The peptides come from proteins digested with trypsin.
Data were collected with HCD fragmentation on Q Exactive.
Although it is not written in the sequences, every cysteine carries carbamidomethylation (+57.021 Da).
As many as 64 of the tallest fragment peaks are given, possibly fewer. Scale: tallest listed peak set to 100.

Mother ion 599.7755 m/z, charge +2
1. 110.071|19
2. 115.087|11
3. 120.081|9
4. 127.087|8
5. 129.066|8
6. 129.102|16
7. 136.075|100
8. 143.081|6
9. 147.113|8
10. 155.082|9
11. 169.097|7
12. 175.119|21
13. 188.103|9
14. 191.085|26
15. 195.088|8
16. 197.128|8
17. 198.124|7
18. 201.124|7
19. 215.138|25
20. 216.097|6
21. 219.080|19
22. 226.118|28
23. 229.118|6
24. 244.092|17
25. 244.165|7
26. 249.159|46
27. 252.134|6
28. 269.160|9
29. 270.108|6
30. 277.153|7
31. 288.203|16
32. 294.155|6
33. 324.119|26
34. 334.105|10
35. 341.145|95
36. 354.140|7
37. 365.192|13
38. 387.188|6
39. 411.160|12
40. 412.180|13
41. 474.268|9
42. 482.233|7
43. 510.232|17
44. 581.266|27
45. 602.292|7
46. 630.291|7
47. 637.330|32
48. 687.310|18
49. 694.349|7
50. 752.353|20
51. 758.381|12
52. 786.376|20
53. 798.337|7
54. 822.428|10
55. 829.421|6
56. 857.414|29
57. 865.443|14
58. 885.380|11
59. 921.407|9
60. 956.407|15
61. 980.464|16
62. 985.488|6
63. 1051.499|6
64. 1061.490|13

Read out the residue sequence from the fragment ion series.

Neutral precursor mass: 1197.536 Da, from m/z 599.7755 at charge 2+.

Beginning at water plus a proton (19.018), read the y ions from the C-terminus:
y1 175.119: +156.101 = R
y2 288.203: +113.084 = L/I
y ion 474.268: +186.065 = a gap that fits W, or A + D, or E + G (order open)
y ion 637.330: +163.062 = Y
y ion 752.353: +115.023 = D
y ion 865.443: +113.090 = L/I
y ion 980.464: +115.021 = D
y ion 1051.499: +71.035 = A
Whole peptide (MH+) minus the last y ion: 147.04 = M(+15.99)

The b series is read from the N-terminus and starts from a proton (1.007):
b2 219.080: +218.073 = a gap that fits A + M(+15.99), or M + S (order open)
b3 334.105: +115.025 = D

Result: M[Oxidation]ADLDY(186.065 Da)LR, incomplete where a mass is shown. L is written for L/I.

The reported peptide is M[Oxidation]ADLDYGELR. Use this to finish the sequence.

GE accounts for the 186.065 gap (calc. 186.064).
Whole peptide: calculated 1197.534 Da, measured 1197.536.

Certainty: almost certain, 99%
Matched peaks: 136.075 imm(Y), 155.082 b2-CH4SO, 175.119 y1, 191.085 a2, 219.080 b2, 270.108 b3-CH4SO, 288.203 y2, 334.105 b3, 474.268 y4, 482.233 y8-NH3²⁺, 637.330 y5, 752.353 y6, 865.443 y7, 980.464 y8, 1051.499 y9